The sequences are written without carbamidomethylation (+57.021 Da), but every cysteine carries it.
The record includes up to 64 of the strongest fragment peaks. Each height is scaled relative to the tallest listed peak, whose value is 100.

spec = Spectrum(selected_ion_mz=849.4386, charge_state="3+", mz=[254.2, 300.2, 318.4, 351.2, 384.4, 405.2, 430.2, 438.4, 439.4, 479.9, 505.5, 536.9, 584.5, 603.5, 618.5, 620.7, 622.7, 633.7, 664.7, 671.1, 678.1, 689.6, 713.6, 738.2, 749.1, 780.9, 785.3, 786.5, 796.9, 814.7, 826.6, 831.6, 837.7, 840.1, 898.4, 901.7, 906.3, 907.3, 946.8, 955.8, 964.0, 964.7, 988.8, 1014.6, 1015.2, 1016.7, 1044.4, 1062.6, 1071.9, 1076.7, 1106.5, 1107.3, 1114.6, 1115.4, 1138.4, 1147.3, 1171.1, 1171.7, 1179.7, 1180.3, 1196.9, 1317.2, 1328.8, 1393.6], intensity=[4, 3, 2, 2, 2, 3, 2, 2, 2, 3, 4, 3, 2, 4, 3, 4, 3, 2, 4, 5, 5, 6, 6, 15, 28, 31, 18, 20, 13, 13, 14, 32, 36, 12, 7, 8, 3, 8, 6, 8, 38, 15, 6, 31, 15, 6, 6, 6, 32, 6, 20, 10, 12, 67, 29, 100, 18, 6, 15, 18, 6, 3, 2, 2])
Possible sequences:
1. STESNTNQDTNTTK[+8.0142]DVIALK[+8.0142]DVK[+8.0142]	99%
PTMs: a heavy SILAC label on K14, a heavy SILAC label on K20 and a heavy SILAC label on K23; Chemical formula: C85[13C]18H176N24[15N]6O43; Calculated monoisotopic mass: 2545.2934 Da; Explained intensity: 57%; Bonds covered: 14 of 22; Source protein: Uncharacterized protein (NWMN_0364, A0A0H3K685)
What each peak is: 254.2 (y(2)), 300.2 (b(3)-H2O), 405.2 (b(4)), 505.5 (y(4)), 678.1 (y(12) 2+), 689.6 (y(6)), 780.9 (y(21)-H2O 3+), 785.3 (y(14) 2+), 901.7 (y(8)), 907.3 (y(16) 2+), 955.8 (b(18)-H2O 2+ or y(17)-NH3 2+), 964.0 (y(17) 2+), 1014.6 (y(18) 2+), 1016.7 (y(9)), 1062.6 (y(19)-H2O 2+), 1071.9 (y(19) 2+), 1106.5 (y(20)-NH3 2+ or y(20)-H2O 2+), 1115.4 (y(20) 2+), 1138.4 (b(21)-H2O 2+ or b(21)-NH3 2+), 1147.3 (b(21) 2+), 1171.1 (y(21)-NH3 2+ or y(21)-H2O 2+), 1179.7 (y(21) 2+), 1196.9 (b(22) 2+)

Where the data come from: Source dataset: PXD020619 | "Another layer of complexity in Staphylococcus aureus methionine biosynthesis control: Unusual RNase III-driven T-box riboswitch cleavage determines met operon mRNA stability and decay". organism=Staphylococcus aureus subsp. aureus str. Newman. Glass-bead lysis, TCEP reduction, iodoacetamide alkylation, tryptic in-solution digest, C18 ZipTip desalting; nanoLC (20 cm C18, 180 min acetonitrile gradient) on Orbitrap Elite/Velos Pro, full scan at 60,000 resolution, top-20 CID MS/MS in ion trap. Sample details: strain: Newman; material: cells; medium: chemically defined medium without methionine; treatment: methionine addition after methionine deprivation; dose: 10 mM methionine. The protease here was trypsin. Fragment masses are of low resolution, good to about 0.5 m/z.